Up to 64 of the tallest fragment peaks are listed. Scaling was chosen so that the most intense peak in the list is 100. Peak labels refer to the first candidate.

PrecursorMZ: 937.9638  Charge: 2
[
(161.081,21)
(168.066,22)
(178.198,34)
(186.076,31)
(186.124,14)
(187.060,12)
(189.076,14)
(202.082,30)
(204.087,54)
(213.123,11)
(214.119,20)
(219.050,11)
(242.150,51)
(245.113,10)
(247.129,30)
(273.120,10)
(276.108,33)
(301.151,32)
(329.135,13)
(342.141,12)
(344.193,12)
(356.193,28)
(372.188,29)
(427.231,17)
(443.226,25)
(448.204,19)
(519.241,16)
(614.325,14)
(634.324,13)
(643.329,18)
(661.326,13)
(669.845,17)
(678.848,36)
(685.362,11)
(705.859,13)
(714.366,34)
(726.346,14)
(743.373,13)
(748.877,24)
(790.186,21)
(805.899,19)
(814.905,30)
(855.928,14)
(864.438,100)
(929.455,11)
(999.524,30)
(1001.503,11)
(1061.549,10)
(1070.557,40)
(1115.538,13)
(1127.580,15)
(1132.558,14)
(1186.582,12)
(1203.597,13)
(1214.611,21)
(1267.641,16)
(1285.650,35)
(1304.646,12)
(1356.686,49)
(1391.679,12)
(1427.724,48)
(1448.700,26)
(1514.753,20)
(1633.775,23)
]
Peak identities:
y2 247.129
y4 448.204
y5 519.241
y12 1132.558
y13 1203.597
y14 1304.646
y15 1391.679
y16 1448.700
y18 1633.775
b2 242.150
b3 356.193
b4 427.231
b8 743.373
b10 999.524
b11 1070.557
b12 1127.580
b13 1214.611
b14 1285.650
b14^2+ 643.329
b15 1356.686
b15^2+ 678.848
b16 1427.724
b16^2+ 714.366
b17 1514.753
b18^2+ 814.905
b19^2+ 864.438
y12-NH3 1115.538
b8-NH3 726.346
b14-H2O 1267.641
b14-H2O^2+ 634.324
b15-H2O^2+ 669.845
b16-NH3^2+ 705.859
b17-H2O^2+ 748.877
b18-H2O^2+ 805.899
b19-NH3^2+ 855.928
prec-NH3^2+ 929.455
int. NV-CO 186.124
int. SN 202.082
int. NV 214.119
int. ASN 273.120
int. SNV 301.151
int. ASNV 372.188
Proposed sequence: LQNAGSTAKQAGSAAASNVE
Confidence in the match: high, 99%
Alternative assignments: -
PTMs: none
Precursor mass error: +0.0 ppm
Bonds covered: 17 of 19
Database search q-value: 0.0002
Source protein: Uncharacterized protein (LOC112272658, A0A2K1IX92)
Location: 131-150

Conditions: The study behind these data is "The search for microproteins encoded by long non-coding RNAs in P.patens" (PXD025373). Biological source: Physcomitrium patens. The sample: material: gametophore; extract: endogenous peptides. No protease was added before measurement. The fragmentation method was HCD, and the measurements were made on Q Exactive HF.